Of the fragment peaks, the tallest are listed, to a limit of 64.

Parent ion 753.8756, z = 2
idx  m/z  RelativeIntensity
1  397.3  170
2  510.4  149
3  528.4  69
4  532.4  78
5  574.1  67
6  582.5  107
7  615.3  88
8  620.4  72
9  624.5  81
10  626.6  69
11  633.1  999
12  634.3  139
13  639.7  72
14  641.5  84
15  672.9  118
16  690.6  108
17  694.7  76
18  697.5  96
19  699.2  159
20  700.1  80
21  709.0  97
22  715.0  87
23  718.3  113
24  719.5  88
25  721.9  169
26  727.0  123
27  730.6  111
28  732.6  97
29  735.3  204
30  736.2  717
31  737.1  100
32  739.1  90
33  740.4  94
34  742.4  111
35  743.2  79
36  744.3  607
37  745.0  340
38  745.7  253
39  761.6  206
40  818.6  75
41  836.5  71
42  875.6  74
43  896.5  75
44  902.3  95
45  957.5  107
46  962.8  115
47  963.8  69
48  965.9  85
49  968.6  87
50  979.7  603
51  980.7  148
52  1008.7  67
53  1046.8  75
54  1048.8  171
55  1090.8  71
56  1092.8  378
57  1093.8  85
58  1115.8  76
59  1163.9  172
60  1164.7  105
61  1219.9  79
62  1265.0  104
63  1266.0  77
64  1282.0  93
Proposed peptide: EITALW[Dioxidation]QTDELR
How sure: 90%
Elemental formula: C65H103N17O24
Calculated mass: 1505.7362 Da
Mass error: +0.3 ppm
Bonds covered: 8 of 11
Peak annotations: 397.3 b4-H2O; 510.4 b5-H2O; 528.4 b5; 532.4 y4; 582.5 y9++; 633.1 y10++; 745.0 prec-H2O++; 761.6 y6; 979.7 y7; 980.7 y7 isotope; 1090.8 b9; 1092.8 y8; 1093.8 y8 isotope; 1163.9 y9; 1164.7 y9 isotope; 1219.9 b10; 1265.0 y10; 1266.0 y10 isotope

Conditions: Sampled organism(s): Selaginella moellendorffii. Experimental condition: run type: fraction series; material: green tissue; extract: native protein extract, size exclusion chromatography; fraction: SEC fraction 03. Protease: trypsin. Instrument: Orbitrap Fusion Lumos. Expect fragment mass errors of up to 0.5 m/z.